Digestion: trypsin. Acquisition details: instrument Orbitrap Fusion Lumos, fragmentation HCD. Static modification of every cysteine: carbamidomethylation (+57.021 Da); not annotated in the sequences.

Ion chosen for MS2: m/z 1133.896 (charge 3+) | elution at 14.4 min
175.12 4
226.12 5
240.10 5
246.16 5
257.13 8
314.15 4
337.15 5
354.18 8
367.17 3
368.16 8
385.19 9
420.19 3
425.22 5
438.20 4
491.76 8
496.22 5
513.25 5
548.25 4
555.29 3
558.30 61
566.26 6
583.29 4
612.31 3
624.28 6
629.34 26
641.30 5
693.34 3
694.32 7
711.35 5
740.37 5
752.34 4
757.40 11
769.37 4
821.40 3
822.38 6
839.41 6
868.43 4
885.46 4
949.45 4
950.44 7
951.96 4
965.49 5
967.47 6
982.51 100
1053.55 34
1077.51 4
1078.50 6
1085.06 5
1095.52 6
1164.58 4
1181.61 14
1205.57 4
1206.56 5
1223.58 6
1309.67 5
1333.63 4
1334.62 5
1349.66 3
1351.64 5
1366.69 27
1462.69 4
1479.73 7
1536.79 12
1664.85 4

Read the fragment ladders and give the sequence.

Precursor (3+) at m/z 1133.896: neutral mass 3398.666 Da.

y series, read from the C-terminus, starting from water plus a proton (19.018):
y1 175.12: +156.10 = R
y2 246.16: +71.04 = A
y ion 558.30: +312.14 = a stretch of undetermined residues
y ion 629.34: +71.04 = A
y ion 757.40: +128.06 = Q
y ion 885.46: +128.06 = Q
y ion 982.51: +97.05 = P
y ion 1053.55: +71.04 = A
y ion 1181.61: +128.06 = Q
y ion 1309.67: +128.06 = Q
y ion 1366.69: +57.02 = G
y ion 1536.79: +170.10 = a gap that fits A + V, or G + L/I (order open)
y ion 1664.85: +128.06 = Q
Between the last y ion and the whole peptide (MH+): 1734.82 = a stretch of undetermined residues

b-ion ladder, read starting at the N-terminus, from a single proton (1.007):
b2 226.12: +225.11 = a gap that fits P + Q (order open)
b3 354.18: +128.06 = Q
b5 583.29: +229.11 = a gap that fits Q + T (order open)
b6 711.35: +128.06 = Q
b7 839.41: +128.06 = Q
b8 967.47: +128.06 = Q
b9 1095.52: +128.05 = Q
b10 1223.58: +128.06 = Q
b11 1351.64: +128.06 = Q

Between the cleavages of b 1351.64 and y 1664.85, by the precursor mass: 384.19 = a stretch of undetermined residues

The steps fix (225.11 Da)Q(229.11 Da)QQQQQQ(384.19 Da)Q(170.10 Da)GQQAPQQA(312.14 Da)AR, where a mass stands for residues that they leave open.

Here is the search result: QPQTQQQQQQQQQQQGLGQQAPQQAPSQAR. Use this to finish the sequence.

225.11: QP, 225.111 by calculation
229.11: TQ, 229.106 by calculation
384.19: QQQ, 384.176 by calculation
170.10: GL, 170.106 by calculation
312.14: PSQ, 312.143 by calculation
Its calculated mass is 3398.642 Da, and the precursor gives 3398.666.

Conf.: almost certain, 99%
Explained peaks:
175.12: y1+
246.16: y2+
558.30: y5+
629.34: y6+
757.40: y7+
885.46: y8+
982.51: y9+
491.76: y9++
1053.55: y10+
1181.61: y11+
1309.67: y12+
1366.69: y13+
1536.79: y15+
1664.85: y16+
226.12: b2+
354.18: b3+
583.29: b5+
711.35: b6+
839.41: b7+
967.47: b8+
1095.52: b9+
1223.58: b10+
1351.64: b11+
612.31: y6-NH3+
740.37: y7-NH3+
868.43: y8-NH3+
965.49: y9-NH3+
1164.58: y11-NH3+
1349.66: y13-NH3+
337.15: b3-NH3+
438.20: b4-NH3+
566.26: b5-NH3+
693.34: b6-H2O+
694.32: b6-NH3+
821.40: b7-H2O+
822.38: b7-NH3+
949.45: b8-H2O+
950.44: b8-NH3+
1077.51: b9-H2O+
1078.50: b9-NH3+
1205.57: b10-H2O+
1206.56: b10-NH3+
1333.63: b11-H2O+
1334.62: b11-NH3+
1462.69: b12-NH3+
555.29: a5+
257.13: QQ internal
314.15: QQG internal
385.19: QQQ internal
425.22: QQAP internal
513.25: QQQQ internal